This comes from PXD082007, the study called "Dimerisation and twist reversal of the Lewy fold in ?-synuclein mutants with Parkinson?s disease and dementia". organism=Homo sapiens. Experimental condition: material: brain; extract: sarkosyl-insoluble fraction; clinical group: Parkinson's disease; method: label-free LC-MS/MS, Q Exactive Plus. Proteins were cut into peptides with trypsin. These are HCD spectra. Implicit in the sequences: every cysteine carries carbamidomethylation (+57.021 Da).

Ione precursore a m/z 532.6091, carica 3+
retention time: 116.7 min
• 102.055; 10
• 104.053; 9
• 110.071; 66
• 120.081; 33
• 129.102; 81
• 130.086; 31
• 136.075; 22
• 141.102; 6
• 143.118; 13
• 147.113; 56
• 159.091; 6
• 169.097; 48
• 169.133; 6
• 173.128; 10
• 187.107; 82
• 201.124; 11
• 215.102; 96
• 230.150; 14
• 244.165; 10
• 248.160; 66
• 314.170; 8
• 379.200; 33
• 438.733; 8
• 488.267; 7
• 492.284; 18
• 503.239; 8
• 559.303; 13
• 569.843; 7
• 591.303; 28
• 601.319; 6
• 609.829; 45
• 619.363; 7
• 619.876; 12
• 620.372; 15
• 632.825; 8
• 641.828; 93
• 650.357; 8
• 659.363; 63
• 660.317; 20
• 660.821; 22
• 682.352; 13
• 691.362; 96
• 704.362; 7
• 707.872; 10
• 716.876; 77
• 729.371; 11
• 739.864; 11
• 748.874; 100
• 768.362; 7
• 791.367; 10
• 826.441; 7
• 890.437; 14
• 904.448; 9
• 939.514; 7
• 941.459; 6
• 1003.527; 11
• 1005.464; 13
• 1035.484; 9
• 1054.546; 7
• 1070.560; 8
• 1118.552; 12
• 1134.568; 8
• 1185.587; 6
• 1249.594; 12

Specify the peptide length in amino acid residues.
14 residues long.

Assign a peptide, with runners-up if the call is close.
VDVTSRAVM[Oxidation]EIMTK [0.99]

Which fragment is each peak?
{"102.055": "imm(E)", "104.053": "imm(M)", "129.102": "y1-H2O", "130.086": "y1-NH3", "147.113": "y1", "173.128": "int VT-CO", "187.107": "a2", "201.124": "int VT", "215.102": "b2", "230.150": "y2-H2O", "248.160": "y2", "314.170": "b3", "379.200": "y3", "492.284": "y4", "559.303": "y10-CH4SO(2+)", "591.303": "y10(2+)", "609.829": "y11-CH4SO(2+)", "632.825": "y11-H2O(2+)", "641.828": "y11(2+)", "659.363": "y12-CH4SO(2+)", "682.352": "y12-H2O(2+)", "691.362": "y12(2+)", "704.362": "y6-CH4SO", "716.876": "y13-CH4SO(2+)", "739.864": "y13-H2O(2+)", "748.874": "y13(2+)", "768.362": "y6"}

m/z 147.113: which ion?
m/z 147.113 is y1: the last residue (K), charge 1+.

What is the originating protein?
Endophilin-A1 (SH3GL2, Q99962), residues 40 to 53.

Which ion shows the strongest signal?
It is y13(2+) at m/z 748.874: the last 13 residues (DVTSRAVMEIMTK), charge 2+.

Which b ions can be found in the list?
b2 and b3.